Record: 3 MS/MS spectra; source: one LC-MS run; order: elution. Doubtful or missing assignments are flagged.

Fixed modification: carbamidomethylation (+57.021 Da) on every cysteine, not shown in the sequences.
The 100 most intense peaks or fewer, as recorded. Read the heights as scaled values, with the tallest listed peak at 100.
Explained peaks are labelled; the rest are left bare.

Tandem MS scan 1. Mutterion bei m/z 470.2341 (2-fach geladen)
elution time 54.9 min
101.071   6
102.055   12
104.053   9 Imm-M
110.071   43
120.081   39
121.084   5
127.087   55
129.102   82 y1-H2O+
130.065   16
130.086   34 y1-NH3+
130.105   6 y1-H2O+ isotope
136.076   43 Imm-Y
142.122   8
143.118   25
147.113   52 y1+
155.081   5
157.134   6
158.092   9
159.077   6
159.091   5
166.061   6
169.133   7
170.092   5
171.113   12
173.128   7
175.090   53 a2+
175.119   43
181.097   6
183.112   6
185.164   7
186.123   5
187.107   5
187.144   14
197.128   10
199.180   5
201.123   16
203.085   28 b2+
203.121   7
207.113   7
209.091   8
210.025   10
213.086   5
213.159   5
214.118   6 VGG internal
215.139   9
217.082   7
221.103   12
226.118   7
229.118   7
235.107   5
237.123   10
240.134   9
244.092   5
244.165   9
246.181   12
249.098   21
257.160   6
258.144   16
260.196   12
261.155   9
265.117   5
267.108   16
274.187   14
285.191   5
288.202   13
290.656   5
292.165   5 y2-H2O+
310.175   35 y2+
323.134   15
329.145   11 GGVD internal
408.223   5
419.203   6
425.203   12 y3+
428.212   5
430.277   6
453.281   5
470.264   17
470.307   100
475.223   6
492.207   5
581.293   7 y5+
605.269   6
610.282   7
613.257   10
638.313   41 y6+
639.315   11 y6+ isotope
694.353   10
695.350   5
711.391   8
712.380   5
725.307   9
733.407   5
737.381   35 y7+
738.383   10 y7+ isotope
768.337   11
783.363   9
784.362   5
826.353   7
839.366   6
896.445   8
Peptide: AMVGGVDYK 0.90
Calculated monoisotopic mass: 938.4532 Da
Precursor error: +0.5 ppm
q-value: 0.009

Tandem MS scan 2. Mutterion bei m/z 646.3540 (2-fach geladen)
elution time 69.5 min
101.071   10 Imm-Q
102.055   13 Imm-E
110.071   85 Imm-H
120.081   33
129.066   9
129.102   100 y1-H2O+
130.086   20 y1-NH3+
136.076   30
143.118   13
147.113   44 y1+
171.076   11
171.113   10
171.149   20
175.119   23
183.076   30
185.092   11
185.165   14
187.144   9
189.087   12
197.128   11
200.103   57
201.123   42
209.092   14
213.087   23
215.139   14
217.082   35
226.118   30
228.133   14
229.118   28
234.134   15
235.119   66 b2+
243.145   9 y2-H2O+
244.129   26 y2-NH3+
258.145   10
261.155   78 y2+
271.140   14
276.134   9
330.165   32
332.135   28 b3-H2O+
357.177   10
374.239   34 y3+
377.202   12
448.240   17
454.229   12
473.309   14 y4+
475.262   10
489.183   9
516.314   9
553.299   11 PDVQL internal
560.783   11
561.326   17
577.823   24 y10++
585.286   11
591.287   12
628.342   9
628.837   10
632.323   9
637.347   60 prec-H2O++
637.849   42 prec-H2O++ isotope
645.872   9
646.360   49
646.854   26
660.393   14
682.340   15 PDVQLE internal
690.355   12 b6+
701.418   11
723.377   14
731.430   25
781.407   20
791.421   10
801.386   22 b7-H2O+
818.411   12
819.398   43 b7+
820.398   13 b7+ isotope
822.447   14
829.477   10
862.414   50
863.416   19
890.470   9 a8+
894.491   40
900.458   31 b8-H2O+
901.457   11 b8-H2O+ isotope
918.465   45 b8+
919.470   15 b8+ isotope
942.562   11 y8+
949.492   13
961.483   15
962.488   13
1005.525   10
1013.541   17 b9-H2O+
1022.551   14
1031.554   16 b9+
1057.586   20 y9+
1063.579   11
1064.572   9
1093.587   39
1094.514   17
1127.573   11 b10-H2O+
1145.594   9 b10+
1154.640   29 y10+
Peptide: HPDVQLEVLNK 0.98
Calculated monoisotopic mass: 1290.6932 Da
Precursor error: +0.2 ppm
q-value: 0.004

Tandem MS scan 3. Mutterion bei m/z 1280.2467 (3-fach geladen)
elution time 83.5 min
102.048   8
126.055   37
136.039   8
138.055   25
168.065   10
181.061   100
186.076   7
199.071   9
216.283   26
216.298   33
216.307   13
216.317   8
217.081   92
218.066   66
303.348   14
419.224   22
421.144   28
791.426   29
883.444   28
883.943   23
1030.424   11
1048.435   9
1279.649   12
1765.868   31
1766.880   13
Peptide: unidentified

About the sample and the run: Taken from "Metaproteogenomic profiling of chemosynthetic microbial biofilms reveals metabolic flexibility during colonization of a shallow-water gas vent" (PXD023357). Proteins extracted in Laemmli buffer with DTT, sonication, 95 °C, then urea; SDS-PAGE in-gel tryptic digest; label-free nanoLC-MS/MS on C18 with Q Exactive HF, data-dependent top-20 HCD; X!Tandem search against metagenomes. Sample conditions: organism: microbial mat metagenome (Epsilon- and Gammaproteobacteria); material: filamentous microbial biofilm; setting: shallow-water marine gas vent, about 3 m depth; extract: total protein, Laemmli buffer and urea, in-gel trypsin digest; method: label-free nanoLC-MS/MS, C18, Q Exactive HF, data-dependent acquisition. Digested with trypsin.